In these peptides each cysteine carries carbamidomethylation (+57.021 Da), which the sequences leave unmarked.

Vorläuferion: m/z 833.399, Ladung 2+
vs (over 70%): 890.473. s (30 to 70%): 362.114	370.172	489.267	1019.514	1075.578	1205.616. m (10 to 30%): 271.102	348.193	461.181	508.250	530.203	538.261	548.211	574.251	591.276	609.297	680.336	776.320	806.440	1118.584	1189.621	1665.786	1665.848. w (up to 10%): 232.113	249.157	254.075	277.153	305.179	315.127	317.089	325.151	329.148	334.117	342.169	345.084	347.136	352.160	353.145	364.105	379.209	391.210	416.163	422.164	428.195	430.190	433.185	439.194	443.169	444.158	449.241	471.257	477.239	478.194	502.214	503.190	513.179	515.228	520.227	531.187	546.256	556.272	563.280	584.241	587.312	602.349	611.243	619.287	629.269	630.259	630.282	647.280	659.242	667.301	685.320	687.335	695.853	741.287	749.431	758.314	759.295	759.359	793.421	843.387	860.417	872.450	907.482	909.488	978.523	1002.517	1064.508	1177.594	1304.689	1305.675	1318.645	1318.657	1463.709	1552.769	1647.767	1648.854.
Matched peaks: 379.209 y3 | 508.250 y4 | 609.297 y5 | 680.336 y6 | 793.421 y7 | 890.473 y8 | 1019.514 y9 | 1118.584 y10 | 1205.616 y11 | 1304.689 y12 | 362.114 b3 | 461.181 b4 | 548.211 b5 | 647.280 b6 | 776.320 b7 | 345.084 b3-NH3 | 443.169 b4-H2O | 444.158 b4-NH3 | 530.203 b5-H2O | 531.187 b5-NH3 | 629.269 b6-H2O | 630.259 b6-NH3 | 758.314 b7-H2O | 759.295 b7-NH3 | 334.117 a3 | 433.185 a4 | 619.287 a6 | 1665.786 precursor | 347.136 CVS internal
First choice: SNCVSVEPLATEFGR (prob. 0.99)
Modified residues: only the fixed ones | Intensity explained: 48% | Bond coverage: 10 of 14 | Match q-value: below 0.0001
Likely interfering peptide: LYAENPATGFLPSTGK/2 at m/z 833.43, with 277.153 b2 | 348.193 b3 | 489.267 y5 | 591.276 b5 | 602.349 y6 | 806.440 y8 | 860.417 b8 | 907.482 y9 | 978.523 y10 | 1064.508 b10 | 1075.578 y11 | 1177.594 b11 | 1189.621 y12 | 1318.657 y13 | 1552.769 y15

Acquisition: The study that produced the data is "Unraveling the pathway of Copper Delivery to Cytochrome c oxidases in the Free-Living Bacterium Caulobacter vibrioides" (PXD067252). Source organism: Caulobacter vibrioides NA1000. Sample details: strain: NA1000; material: whole cells. Proteins were proteolysed with trypsin. The experiment used timsTOF Pro as its mass spectrometer.